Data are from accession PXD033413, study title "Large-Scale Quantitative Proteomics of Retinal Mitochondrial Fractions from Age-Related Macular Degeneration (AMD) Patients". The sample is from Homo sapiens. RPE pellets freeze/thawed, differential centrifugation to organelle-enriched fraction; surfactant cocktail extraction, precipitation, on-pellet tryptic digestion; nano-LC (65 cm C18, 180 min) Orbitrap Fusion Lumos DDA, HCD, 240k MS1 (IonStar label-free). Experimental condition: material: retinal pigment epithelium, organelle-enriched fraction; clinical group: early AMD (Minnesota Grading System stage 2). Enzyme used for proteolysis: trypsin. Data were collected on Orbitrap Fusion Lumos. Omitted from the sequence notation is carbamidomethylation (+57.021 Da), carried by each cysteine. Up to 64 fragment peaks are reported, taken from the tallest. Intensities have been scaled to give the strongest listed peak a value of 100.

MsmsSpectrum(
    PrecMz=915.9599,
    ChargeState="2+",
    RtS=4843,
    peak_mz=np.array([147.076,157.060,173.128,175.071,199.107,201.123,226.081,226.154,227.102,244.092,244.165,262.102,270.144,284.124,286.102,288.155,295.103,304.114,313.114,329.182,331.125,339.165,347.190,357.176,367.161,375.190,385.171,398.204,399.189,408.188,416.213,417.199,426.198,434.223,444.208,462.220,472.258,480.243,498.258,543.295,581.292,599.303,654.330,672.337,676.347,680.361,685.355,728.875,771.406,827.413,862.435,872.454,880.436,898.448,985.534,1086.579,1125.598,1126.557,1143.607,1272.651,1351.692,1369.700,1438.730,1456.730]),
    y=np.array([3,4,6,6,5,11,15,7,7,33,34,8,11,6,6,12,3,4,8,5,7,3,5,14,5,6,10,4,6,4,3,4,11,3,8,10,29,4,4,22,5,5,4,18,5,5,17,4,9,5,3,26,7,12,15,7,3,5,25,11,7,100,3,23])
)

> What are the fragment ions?
244.165 → y2
472.258 → y4
543.295 → y5
672.337 → y6
771.406 → y7
872.454 → y8
985.534 → y9
1086.579 → y10
1143.607 → y11
1272.651 → y12
1369.700 → y13
685.355 → y13++
728.875 → y14++
175.071 → b2
262.102 → b3
375.190 → b4
462.220 → b5
1456.730 → b15
226.154 → y2-H2O
654.330 → y6-H2O
1125.598 → y11-H2O
1351.692 → y13-H2O
676.347 → y13-H2O++
157.060 → b2-H2O
244.092 → b3-H2O
357.176 → b4-H2O
444.208 → b5-H2O
147.076 → a2
347.190 → a4
434.223 → a5
173.128 → SL-CO internal
199.107 → PE-CO internal
201.123 → SL internal
227.102 → PE internal
270.144 → SSL-H2O internal
284.124 → PEG internal
288.155 → SSL internal
385.171 → PEGT internal
498.258 → PEGTL internal
599.303 → PEGTLT internal

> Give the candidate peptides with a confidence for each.
SSSLSPEGTLTVEAPMPK 0.99

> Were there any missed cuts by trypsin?
No.